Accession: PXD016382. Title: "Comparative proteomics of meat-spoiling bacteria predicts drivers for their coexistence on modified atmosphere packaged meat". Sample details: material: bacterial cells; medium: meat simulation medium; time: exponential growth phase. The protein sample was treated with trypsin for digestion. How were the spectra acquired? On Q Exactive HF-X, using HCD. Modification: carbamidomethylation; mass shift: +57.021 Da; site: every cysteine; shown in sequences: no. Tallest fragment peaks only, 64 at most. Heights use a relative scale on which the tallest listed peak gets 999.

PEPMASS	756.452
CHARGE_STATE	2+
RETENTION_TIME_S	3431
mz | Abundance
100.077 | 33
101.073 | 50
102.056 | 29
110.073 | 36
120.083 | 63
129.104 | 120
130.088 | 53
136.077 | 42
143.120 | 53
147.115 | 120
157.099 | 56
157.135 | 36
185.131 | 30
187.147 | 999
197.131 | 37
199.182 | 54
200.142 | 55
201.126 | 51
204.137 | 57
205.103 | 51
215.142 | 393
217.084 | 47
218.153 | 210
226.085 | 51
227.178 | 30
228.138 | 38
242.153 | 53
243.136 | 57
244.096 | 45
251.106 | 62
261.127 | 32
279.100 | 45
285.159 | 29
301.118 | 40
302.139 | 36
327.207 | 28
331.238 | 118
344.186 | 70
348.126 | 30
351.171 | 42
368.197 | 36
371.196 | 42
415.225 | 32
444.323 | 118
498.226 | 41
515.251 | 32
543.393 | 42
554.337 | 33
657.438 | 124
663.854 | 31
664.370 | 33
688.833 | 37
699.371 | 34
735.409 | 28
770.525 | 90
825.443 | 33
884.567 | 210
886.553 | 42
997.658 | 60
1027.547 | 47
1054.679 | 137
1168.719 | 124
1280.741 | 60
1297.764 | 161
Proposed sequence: TIENGLNLNVLIAK [99%]
PTMs: none | Calculated mass: 1510.8719 Da | Explained intensity: 76% | Bond coverage: 12 of 13 | Organism: Carnobacterium maltaromaticum | Precursor neutral mass: 1510.889 Da
Matched peaks:
Imm-E: 102.056
y1-H2O: 129.104
y1-NH3: 130.088
y1: 147.115
IA-CO internal: 157.135
IA internal: 185.131
a2: 187.147
b2-H2O: 197.131
LI-CO internal: 199.182
y2-H2O: 200.142
y2-NH3: 201.126
b2: 215.142
y2: 218.153
EN-H2O internal: 226.085
LI internal: 227.178
LN internal: 228.138
IE internal: 243.136
EN internal: 244.096
NGL internal: 285.159
ENG internal: 301.118
LNV internal: 327.207
y3: 331.238
b3: 344.186
y4: 444.323
b5-NH3: 498.226
b5: 515.251
y5: 543.393
y6: 657.438
y7: 770.525
y8: 884.567
y9: 997.658
y10: 1054.679
y11: 1168.719
y12-NH3: 1280.741
y12: 1297.764